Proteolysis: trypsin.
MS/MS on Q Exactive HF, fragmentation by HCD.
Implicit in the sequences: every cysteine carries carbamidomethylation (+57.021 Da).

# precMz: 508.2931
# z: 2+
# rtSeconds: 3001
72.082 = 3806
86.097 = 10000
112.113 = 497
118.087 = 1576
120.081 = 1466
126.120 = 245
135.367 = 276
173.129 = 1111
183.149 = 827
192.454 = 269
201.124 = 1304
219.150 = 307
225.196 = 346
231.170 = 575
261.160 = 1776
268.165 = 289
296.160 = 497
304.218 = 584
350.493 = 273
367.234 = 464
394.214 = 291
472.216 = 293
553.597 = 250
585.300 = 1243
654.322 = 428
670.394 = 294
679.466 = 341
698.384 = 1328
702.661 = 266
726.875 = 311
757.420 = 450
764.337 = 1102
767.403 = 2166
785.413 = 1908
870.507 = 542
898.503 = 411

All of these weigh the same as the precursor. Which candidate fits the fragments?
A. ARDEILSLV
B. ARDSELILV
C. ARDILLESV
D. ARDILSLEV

Answer: A
Matches among the b and y ions: 7 for A, 4 for B, 2 for C and 2 for D.

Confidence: high, 99%
Peak assignments:
immonium V: 72.082
immonium L/I: 86.097
y(1): 118.087
LS-CO internal: 173.129
LS internal: 201.124
y(2): 231.170
b(4): 472.216
b(5): 585.300
b(6): 698.384
a(7): 757.420
b(7)-H2O: 767.403
b(7): 785.413
a(8): 870.507
b(8): 898.503